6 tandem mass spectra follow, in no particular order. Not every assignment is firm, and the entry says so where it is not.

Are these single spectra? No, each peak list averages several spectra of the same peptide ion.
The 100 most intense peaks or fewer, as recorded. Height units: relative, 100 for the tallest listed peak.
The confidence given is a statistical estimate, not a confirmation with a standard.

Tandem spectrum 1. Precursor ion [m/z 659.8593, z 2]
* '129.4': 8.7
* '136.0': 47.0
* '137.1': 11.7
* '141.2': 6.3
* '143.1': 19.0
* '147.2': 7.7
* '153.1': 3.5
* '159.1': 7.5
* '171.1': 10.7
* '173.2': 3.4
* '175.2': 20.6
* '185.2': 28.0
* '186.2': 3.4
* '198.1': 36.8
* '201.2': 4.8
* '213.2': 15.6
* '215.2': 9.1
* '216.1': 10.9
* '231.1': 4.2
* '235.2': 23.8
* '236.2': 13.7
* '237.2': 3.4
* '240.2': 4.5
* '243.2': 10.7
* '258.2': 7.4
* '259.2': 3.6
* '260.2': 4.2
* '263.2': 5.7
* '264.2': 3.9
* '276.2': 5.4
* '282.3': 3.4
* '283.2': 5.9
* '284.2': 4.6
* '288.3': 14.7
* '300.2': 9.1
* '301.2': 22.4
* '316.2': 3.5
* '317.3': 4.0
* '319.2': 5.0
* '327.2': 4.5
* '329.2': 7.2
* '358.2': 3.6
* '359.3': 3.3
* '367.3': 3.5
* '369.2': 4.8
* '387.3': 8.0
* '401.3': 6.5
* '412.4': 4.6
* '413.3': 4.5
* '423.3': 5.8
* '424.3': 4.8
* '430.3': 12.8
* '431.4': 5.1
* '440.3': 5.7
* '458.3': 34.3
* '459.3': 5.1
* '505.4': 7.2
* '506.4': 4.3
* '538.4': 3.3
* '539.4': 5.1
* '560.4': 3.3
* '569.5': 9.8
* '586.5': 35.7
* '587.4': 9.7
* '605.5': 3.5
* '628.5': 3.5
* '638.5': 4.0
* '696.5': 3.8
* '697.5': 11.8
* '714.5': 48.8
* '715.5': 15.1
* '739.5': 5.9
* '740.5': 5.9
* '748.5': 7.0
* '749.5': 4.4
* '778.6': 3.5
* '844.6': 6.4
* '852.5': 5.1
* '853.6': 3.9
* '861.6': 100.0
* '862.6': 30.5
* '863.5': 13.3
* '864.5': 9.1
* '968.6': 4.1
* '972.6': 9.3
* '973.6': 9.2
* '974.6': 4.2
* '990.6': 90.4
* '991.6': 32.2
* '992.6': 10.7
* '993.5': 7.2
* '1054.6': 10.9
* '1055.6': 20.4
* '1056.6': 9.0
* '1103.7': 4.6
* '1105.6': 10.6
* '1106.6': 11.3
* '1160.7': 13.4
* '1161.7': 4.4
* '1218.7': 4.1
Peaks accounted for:
175.2 → y1+
288.3 → y2+
401.3 → y3+
586.5 → y5+
714.5 → y6+
861.6 → y7+
990.6 → y8+
1103.7 → y9+
1160.7 → y10+
159.1 → b2+
216.1 → b3+
329.2 → b4+
605.5 → b6+
569.5 → y5-NH3+
696.5 → y6-H2O+
697.5 → y6-NH3+
972.6 → y8-H2O+
141.2 → b2-H2O+
198.1 → b3-H2O+
440.3 → b5-H2O+
301.2 → a4+
430.3 → a5+
458.3 → y4+ or b5+
587.4 → y5+ isotope
715.5 → y6+ isotope
862.6 → y7+ isotope
991.6 → y8+ isotope
1161.7 → y10+ isotope
First choice: ASGLEFQQGLIR
Probability correct: 0.99
Explained intensity: 52%
Backbone bonds with an ion: 9 of 11

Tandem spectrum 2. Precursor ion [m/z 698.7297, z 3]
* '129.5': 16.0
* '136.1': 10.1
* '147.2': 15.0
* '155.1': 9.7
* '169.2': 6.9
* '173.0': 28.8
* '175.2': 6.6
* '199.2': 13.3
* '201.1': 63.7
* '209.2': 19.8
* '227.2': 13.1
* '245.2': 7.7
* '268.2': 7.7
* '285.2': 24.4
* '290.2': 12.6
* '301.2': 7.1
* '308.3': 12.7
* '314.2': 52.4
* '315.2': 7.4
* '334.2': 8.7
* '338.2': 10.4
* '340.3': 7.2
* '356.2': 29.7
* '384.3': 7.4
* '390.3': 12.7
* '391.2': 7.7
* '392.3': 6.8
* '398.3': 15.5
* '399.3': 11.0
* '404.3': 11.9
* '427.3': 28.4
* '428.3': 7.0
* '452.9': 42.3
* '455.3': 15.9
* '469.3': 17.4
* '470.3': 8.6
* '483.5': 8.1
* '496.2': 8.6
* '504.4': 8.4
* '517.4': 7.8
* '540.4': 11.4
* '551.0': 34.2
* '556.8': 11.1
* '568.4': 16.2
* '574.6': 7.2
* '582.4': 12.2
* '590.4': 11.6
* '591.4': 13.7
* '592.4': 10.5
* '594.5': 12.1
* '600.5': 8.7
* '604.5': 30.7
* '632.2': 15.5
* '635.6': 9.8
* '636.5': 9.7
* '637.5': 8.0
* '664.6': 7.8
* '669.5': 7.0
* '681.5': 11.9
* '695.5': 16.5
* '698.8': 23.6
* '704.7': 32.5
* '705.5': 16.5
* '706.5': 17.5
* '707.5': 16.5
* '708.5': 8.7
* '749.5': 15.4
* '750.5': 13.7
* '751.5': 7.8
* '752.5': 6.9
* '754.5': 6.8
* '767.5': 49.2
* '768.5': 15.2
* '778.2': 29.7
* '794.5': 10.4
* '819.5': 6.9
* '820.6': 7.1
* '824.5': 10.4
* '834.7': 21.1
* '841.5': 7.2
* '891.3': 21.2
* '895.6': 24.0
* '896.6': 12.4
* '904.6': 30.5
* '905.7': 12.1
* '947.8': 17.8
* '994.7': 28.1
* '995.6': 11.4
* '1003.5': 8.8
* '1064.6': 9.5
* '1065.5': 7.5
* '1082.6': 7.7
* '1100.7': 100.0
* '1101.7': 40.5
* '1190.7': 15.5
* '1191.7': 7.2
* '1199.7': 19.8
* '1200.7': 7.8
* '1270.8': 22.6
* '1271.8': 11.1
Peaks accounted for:
147.2 → y1+
404.3 → y4+
517.4 → y5+
604.5 → y6+
767.5 → y7+
384.3 → y7++
904.6 → y8+
452.9 → y8++
1100.7 → y10+
551.0 → y10++
1199.7 → y11+
600.5 → y11++
1270.8 → y12+
704.7 → y13++
778.2 → y14++
834.7 → y15++
891.3 → y16++
947.8 → y17++
201.1 → b2+
314.2 → b3+
427.3 → b4+
540.4 → b5+
824.5 → b7+
895.6 → b8+
994.7 → b9+
1190.7 → b11+
664.6 → b12++
749.5 → y7-H2O+
1082.6 → y10-H2O+
669.5 → b6-H2O+
136.1 → imm Y
428.3 → b4+ isotope
768.5 → y7+ isotope
896.6 → b8+ isotope
905.7 → y8+ isotope
995.6 → b9+ isotope
1101.7 → y10+ isotope
1191.7 → b11+ isotope
1200.7 → y11+ isotope
1271.8 → y12+ isotope
First choice: AELLLFHAVPVHYSLGSLK
Probability correct: 0.99
Explained intensity: 56%
Backbone bonds with an ion: 14 of 18

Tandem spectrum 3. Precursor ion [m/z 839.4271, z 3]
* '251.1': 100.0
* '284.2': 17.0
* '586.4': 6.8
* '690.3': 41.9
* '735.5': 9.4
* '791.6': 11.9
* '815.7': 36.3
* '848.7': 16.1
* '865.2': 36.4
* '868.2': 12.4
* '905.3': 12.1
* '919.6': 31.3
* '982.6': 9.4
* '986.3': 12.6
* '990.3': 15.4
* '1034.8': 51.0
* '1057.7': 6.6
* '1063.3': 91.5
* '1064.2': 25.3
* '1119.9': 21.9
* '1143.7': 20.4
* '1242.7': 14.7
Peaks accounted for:
791.6 → y7+
919.6 → y9+
1143.7 → y11+
1242.7 → y12+
815.7 → y15++
865.2 → y16++
986.3 → y18++
1034.8 → y19++
690.3 → y19+++
1063.3 → y20++
1119.9 → y21++
586.4 → y5-NH3+
251.1 → a2+
First choice: DYLGPEIVSHYVSHGASTTEIIK
Probability correct: 0.90
Explained intensity: 79%
Backbone bonds with an ion: 10 of 22

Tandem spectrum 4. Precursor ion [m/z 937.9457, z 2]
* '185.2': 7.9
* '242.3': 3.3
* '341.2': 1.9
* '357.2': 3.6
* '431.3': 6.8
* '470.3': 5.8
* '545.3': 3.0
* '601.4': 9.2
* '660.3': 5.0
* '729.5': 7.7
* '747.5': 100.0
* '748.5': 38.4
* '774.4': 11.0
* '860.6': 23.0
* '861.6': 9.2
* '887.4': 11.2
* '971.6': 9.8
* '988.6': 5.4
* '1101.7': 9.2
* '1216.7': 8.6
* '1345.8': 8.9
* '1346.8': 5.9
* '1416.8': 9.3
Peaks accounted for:
747.5 → y7+
860.6 → y8+
988.6 → y9+
1101.7 → y10+
1216.7 → y11+
1345.8 → y12+
1416.8 → y13+
774.4 → b7+
887.4 → b8+
242.3 → y2-H2O+
357.2 → y3-H2O+
729.5 → y7-H2O+
971.6 → y9-NH3+
185.2 → a2+
431.3 → a4+
748.5 → y7+ isotope
861.6 → y8+ isotope
1346.8 → y12+ isotope
First choice: DPDMAEDLQIPAGFDLK
Probability correct: 0.90
Explained intensity: 92%
Backbone bonds with an ion: 7 of 16

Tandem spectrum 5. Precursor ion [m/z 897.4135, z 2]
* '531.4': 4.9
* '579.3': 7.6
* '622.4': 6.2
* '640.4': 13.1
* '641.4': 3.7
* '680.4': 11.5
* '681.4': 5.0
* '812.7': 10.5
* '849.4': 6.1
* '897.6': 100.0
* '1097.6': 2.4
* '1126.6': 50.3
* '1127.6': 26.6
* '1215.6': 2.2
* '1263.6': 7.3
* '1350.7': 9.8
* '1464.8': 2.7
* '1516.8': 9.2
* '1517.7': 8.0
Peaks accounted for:
579.3 → y5+
680.4 → y6+
1126.6 → y10+
1263.6 → y11+
1350.7 → y12+
812.7 → y14++
531.4 → b5+
1215.6 → b11+
1516.8 → b14+
849.4 → y8-NH3+
1097.6 → b10-NH3+
640.4 → a6+
681.4 → y6+ isotope
1127.6 → y10+ isotope
1517.7 → b14+ isotope
First choice: AVC(+57.02)LSHPYSVTADDMK
Probability correct: 0.90
Explained intensity: 61%
Backbone bonds with an ion: 7 of 15

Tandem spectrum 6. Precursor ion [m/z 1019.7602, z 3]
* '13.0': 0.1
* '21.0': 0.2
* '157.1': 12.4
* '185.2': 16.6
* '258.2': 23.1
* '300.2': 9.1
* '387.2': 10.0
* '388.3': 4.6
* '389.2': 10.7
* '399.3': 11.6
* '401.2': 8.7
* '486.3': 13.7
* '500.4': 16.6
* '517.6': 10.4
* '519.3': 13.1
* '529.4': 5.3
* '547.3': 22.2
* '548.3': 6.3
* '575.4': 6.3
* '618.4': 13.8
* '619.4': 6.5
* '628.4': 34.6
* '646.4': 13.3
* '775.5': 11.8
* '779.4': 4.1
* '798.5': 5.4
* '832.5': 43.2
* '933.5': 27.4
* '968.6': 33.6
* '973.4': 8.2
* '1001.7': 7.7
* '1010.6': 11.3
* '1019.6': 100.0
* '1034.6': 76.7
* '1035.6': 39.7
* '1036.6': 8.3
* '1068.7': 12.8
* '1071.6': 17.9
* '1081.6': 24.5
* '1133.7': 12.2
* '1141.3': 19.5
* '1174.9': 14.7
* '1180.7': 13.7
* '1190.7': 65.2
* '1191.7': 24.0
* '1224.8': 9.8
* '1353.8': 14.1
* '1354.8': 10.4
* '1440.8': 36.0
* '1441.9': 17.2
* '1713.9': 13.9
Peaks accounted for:
399.3 → y3+
500.4 → y4+
628.4 → y6+
775.5 → y7+
832.5 → y8+
933.5 → y9+
1034.6 → y10+
1133.7 → y11+
1190.7 → y12+
1353.8 → y13+
1440.8 → y14+
1713.9 → y17+
1141.3 → y22++
547.3 → b5+
646.4 → b6+
529.4 → b5-H2O+
618.4 → a6+
519.3 → a5+ or y15+++
548.3 → b5+ isotope
1035.6 → y10+ isotope
1191.7 → y12+ isotope
1354.8 → y13+ isotope
1441.9 → y14+ isotope
First choice: ASSDWVMSSM(+15.99)MN(+0.98)GTDSYGVTTGFGATSHR
Probability correct: 0.50
Alternatives: ASSDWVMSSMM(+15.99)N(+0.98)GTDSYGVTTGFGATSHR 0.40; ASSDWVM(+15.99)SSMMN(+0.98)GTDSYGVTTGFGATSHR 0.05

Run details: Species: Zea mays. Ions fragmented via HCD. Low-resolution MS/MS; allow 0.5 m/z on fragment masses.